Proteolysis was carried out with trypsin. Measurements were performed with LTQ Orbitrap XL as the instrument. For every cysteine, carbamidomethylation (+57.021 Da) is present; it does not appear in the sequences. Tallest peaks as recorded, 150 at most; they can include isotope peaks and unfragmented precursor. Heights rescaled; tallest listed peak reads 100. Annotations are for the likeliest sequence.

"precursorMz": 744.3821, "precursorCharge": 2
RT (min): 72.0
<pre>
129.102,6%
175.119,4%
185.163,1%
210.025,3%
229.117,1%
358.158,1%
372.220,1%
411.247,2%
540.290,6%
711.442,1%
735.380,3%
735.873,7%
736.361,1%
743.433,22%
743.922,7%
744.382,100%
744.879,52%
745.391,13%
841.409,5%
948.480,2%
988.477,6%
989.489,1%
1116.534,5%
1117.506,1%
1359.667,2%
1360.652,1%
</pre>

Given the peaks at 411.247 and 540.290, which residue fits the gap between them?
The gap comes to 129.043. The residue that fits is glutamate (E), residue mass 129.043.

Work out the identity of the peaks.
y1 +R (175.119), y3 +HV (411.247), y4 +E (540.290), y8 (988.477), y12 (1359.667), b9 (948.480), precursor-H2O 2+ (735.380), precursor-NH3 2+ (735.873), precursor 2+ (744.382), precursor 2+ isotope (744.879), y8 isotope (989.489)

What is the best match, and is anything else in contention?
- KGSVQFSVDEHVR [confident, 99%]

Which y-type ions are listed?
y1, y3, y4, y8 and y12.

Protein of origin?
Beta-ketothiolase BktB (bktB, Q88GH0), residues 210 to 222.

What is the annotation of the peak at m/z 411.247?
m/z 411.247 is labelled y3, which refers to the last 3 residues (HVR), charge 1+.